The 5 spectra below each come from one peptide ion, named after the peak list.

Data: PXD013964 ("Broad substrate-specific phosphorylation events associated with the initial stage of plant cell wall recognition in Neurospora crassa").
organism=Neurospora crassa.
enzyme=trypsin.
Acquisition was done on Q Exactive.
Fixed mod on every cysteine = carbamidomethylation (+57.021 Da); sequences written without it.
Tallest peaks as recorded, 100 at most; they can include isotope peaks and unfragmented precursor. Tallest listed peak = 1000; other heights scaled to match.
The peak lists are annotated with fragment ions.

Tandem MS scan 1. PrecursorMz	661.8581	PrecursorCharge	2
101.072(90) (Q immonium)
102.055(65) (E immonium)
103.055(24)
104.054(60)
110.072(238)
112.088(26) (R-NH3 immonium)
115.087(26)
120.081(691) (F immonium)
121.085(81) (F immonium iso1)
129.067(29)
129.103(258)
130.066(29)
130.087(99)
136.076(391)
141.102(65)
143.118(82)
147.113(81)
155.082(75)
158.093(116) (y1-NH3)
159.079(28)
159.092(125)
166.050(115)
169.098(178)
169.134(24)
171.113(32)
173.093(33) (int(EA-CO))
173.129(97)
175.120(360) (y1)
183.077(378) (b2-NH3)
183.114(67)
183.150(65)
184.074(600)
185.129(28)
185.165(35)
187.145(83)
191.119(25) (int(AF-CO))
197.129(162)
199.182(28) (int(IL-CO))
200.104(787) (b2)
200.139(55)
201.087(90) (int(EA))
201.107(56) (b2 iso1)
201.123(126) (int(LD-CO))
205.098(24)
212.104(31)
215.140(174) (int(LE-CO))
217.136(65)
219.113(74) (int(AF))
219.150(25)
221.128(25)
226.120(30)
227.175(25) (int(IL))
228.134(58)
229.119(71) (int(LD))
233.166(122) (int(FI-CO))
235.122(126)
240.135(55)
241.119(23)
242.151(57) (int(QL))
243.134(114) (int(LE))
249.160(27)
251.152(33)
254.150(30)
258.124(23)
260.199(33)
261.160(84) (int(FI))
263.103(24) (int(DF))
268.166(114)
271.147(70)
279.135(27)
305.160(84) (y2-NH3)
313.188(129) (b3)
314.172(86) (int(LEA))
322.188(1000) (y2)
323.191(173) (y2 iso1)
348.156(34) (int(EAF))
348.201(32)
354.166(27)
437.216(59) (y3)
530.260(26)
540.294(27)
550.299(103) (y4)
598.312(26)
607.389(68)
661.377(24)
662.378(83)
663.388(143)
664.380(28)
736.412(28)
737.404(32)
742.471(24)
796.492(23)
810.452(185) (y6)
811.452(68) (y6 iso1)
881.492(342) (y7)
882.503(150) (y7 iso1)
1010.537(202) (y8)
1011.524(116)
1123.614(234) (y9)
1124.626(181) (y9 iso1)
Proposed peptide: AQLEAFILDFR, 99%
Matched intensity: 59%; Protein: DNA replication licensing factor MCM5 (NCU01171, Q1K862); Species: Neurospora crassa

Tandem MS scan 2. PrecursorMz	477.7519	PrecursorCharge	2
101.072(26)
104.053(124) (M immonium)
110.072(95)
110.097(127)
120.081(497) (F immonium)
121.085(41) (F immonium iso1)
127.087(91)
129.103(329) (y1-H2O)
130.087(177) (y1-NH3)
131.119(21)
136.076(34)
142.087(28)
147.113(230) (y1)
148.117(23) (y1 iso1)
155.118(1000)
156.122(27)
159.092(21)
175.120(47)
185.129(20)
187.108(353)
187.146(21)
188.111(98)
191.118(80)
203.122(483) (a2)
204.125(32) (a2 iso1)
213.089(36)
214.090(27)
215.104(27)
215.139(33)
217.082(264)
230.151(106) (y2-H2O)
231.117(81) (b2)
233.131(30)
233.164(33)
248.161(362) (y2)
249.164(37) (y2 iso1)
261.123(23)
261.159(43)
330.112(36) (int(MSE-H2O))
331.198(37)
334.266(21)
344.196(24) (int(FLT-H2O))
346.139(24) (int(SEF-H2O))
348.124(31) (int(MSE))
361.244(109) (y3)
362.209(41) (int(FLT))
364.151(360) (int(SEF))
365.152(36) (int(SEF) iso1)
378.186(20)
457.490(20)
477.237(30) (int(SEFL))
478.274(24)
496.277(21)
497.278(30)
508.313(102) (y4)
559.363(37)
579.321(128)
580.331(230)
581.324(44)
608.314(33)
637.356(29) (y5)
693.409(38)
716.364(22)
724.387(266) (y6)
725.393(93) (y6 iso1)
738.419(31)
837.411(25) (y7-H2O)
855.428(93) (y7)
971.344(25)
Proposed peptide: VMSEFLTK, 99%
Matched intensity: 53%; Protein: PWWP domain-containing protein (crf4-3, Q7SH45); Species: Neurospora crassa

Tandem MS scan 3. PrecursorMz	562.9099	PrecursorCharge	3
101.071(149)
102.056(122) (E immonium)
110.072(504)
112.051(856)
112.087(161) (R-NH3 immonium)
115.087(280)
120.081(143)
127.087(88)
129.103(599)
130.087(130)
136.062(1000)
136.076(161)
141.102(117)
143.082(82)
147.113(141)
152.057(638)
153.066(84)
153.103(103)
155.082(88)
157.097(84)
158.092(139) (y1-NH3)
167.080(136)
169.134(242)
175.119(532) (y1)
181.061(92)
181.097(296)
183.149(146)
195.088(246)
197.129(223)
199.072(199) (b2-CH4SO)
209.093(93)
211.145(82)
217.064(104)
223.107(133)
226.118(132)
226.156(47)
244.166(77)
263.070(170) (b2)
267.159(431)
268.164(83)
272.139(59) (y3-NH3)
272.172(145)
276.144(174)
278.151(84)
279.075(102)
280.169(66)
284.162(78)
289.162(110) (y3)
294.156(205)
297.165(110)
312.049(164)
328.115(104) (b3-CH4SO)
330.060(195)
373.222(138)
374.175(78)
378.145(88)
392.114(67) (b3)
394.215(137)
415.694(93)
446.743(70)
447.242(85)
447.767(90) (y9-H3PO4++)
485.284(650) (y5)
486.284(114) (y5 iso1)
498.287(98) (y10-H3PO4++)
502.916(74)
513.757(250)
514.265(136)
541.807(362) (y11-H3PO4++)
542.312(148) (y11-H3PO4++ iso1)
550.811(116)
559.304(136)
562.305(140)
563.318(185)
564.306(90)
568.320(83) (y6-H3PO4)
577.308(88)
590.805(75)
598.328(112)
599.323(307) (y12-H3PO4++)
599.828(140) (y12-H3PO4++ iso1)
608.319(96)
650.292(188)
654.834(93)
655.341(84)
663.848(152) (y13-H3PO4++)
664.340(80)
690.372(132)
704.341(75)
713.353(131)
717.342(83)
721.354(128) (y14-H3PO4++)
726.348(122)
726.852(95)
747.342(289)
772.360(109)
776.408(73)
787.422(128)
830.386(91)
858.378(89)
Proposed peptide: M[Oxidation]DEDSTGRLT[Phospho]PVGGR, 99%
Matched intensity: 23%; Protein: Histone deacetylation protein Rxt3 (NCU08417, V5INS1); Species: Neurospora crassa

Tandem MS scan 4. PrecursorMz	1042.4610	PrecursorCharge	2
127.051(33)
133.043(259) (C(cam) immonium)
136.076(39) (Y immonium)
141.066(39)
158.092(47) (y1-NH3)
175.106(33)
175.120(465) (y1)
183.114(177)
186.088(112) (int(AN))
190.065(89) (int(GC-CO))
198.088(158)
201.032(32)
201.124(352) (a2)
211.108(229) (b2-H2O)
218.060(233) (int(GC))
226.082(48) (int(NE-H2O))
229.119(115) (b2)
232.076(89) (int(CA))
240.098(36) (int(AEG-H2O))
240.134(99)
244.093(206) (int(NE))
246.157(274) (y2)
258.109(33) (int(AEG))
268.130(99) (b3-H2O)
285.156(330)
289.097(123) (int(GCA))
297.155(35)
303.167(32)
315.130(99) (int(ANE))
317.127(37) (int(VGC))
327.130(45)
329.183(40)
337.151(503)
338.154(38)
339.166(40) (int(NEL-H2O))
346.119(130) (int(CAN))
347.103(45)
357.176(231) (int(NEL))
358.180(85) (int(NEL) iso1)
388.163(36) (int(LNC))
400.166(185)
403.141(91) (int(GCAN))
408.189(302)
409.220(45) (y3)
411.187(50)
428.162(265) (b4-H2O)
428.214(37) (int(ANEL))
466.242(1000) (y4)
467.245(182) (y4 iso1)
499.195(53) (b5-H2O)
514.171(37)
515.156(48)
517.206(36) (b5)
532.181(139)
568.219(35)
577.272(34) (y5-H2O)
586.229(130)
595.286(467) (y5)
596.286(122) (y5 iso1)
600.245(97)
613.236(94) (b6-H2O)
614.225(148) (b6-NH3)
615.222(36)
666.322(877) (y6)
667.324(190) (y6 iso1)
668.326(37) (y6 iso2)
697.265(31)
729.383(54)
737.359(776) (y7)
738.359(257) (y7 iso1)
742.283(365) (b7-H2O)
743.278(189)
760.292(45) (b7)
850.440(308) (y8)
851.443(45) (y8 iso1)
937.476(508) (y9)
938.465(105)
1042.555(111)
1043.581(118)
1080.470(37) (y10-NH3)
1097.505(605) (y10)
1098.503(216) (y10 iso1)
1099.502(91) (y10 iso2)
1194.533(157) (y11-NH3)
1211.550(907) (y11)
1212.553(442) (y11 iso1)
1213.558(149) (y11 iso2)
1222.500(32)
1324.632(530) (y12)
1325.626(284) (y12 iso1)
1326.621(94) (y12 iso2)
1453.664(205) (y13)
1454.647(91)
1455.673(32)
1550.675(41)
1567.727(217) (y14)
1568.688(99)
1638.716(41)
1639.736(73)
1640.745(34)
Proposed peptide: EVGCANELNCSLAAEGYAR, 99%
Matched intensity: 78%; Protein: Pyruvate decarboxylase (cfp, P33287); Species: Neurospora crassa

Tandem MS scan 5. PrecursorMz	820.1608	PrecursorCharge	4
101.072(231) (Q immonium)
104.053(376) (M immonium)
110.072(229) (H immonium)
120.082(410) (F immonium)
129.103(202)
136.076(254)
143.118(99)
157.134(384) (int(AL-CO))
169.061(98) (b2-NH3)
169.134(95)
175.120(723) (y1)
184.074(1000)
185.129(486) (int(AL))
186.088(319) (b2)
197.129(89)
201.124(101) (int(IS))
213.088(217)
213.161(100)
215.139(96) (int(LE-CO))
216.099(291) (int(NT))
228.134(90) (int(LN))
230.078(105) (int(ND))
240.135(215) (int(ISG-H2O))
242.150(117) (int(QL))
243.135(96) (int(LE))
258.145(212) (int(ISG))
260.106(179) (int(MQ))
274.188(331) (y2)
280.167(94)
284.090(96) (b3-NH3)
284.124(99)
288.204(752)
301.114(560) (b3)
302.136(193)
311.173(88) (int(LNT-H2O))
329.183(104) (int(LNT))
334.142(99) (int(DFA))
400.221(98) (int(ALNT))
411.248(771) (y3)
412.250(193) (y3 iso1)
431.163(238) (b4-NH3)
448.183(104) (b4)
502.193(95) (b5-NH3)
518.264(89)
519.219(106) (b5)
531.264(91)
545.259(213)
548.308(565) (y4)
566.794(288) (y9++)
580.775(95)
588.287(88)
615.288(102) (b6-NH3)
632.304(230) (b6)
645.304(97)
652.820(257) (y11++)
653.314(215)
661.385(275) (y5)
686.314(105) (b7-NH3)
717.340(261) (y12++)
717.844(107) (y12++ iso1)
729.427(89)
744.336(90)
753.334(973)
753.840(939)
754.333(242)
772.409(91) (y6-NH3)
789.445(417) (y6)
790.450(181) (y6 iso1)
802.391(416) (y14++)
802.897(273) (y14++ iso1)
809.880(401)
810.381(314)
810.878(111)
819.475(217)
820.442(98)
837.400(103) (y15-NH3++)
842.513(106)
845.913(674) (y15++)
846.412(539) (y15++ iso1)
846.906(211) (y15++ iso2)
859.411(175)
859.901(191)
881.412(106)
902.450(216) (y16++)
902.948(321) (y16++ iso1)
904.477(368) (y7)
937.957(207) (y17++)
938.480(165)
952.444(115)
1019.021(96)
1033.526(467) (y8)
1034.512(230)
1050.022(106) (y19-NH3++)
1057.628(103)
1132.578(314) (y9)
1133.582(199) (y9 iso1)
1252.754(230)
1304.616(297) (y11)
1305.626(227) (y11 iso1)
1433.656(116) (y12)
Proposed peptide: ANDFALALNTMQLAISGLEGDVEDQLHHVR, 99%
Matched intensity: 63%; Protein: Alpha-actinin (NCU06429, Q7RYY6); Species: Neurospora crassa